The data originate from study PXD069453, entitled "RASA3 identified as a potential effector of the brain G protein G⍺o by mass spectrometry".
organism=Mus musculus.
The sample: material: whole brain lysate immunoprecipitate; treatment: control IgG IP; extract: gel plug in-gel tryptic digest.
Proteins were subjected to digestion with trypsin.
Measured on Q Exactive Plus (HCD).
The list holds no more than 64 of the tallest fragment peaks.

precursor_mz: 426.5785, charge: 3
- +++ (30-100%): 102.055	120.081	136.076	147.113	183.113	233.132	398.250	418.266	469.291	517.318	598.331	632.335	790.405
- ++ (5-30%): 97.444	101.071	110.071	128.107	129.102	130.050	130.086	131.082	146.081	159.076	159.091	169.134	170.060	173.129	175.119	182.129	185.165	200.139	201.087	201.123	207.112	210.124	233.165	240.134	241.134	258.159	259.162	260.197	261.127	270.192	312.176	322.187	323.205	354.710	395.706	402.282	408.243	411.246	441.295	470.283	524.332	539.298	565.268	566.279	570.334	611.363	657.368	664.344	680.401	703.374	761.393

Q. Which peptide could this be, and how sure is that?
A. RIQAEYVSALK, 0.99

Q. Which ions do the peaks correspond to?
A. 101.071 -> imm. Q, 102.055 -> imm. E, 129.102 -> y1-H2O+, 130.086 -> y1-NH3+, 136.076 -> imm. Y, 147.113 -> y1+, 201.123 -> y4-NH3++, 260.197 -> y2+, 270.192 -> b2+, 398.250 -> b3+, 418.266 -> y4+, 441.295 -> a4+, 469.291 -> b4+, 570.334 -> a5+, 598.331 -> b5+, 680.401 -> y6+, 761.393 -> b6+

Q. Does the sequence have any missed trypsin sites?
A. 1; cleavage was missed after R1.

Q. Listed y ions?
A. y1, y2, y4 and y6.

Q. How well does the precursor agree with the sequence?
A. That is an error of -0.2 ppm, since the calculated m/z is 426.5786.

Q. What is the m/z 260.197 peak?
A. Assignment for m/z 260.197: y2+, i.e. the last 2 residues (LK), charge 1+.